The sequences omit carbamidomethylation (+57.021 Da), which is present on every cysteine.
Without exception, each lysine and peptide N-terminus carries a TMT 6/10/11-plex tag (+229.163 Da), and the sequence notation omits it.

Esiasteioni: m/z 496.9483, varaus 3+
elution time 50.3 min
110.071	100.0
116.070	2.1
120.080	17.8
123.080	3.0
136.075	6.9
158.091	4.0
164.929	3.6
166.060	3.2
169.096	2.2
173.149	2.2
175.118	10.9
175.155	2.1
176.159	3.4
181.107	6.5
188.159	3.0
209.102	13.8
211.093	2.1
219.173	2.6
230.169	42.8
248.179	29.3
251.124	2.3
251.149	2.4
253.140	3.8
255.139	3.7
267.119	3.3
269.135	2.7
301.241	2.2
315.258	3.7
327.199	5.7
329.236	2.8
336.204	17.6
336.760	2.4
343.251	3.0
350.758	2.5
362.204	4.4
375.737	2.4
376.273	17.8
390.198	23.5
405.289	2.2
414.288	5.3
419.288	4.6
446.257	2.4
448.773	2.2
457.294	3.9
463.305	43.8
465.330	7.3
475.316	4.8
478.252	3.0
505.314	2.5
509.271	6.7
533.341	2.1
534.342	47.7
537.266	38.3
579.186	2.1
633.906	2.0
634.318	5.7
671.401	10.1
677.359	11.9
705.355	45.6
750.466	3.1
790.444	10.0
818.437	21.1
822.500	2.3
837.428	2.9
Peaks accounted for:
m/z 110.071: imm. H
m/z 120.080: imm. F
m/z 169.096: internal-PA
m/z 181.107: internal-HA-CO
m/z 209.102: internal-HA
m/z 230.169: intact tag
m/z 251.149: internal-IH
m/z 327.199: y4-H2O 2+
m/z 336.204: y4 2+
m/z 362.204: a1
m/z 376.273: y1
m/z 390.198: b1
m/z 463.305: y2
m/z 478.252: b6 2+
m/z 509.271: a2
m/z 534.342: y3
m/z 537.266: b2
m/z 634.318: b3
m/z 671.401: y4
m/z 677.359: a4
m/z 705.355: b4
m/z 790.444: a5
m/z 818.437: b5
Proposed sequence: CFPAIHASK
Posterior probability: 99%
Could also be: none
Molecular formula: C62[13C]8H111N15[15N]2O16S | Monoisotopic mass: 1487.8325 Da | Share of listed intensity explained: 75% | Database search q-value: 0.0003 | Residues the ladder does not order: none

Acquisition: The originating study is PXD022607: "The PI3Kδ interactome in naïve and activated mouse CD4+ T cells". This sample is of Mus musculus origin. Enzyme: trypsin. Mass spectrometer Q Exactive Plus, fragmentation HCD.